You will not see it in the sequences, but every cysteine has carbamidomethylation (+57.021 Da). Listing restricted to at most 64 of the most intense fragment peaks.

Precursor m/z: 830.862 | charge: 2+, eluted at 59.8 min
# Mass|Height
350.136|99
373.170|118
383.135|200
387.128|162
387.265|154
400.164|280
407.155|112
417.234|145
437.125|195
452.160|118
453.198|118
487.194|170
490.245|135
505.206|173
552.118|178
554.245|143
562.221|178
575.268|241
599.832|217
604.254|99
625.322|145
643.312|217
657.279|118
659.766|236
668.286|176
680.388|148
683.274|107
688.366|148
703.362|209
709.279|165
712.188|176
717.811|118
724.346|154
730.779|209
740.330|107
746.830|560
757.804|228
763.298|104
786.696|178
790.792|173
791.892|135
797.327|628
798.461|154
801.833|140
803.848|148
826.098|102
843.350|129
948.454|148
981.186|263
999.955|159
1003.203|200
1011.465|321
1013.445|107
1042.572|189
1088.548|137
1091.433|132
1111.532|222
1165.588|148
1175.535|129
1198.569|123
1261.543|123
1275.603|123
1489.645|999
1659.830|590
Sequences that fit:
  GNPMSYTINETMM(+15.99)R: 0.55
  GNPMSYTINETM(+15.99)MR: 0.45
The peaks do not settle the modification site.
Annotated peaks, taking the likeliest candidate: y12 (1489.645), y6 (797.327), y8 (1011.465), b4 (400.164), b4-NH3 (383.135), b5 (487.194), y4 (554.245), y4-CH4SO (490.245), y10 (1261.543), y3 (453.198), y5 (683.274)

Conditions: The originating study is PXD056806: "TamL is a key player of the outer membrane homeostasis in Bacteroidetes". Organism: Flavobacterium johnsoniae. Sample details: medium: CYE medium. The proteins had been digested by trypsin. For these measurements the instrument was timsTOF Pro.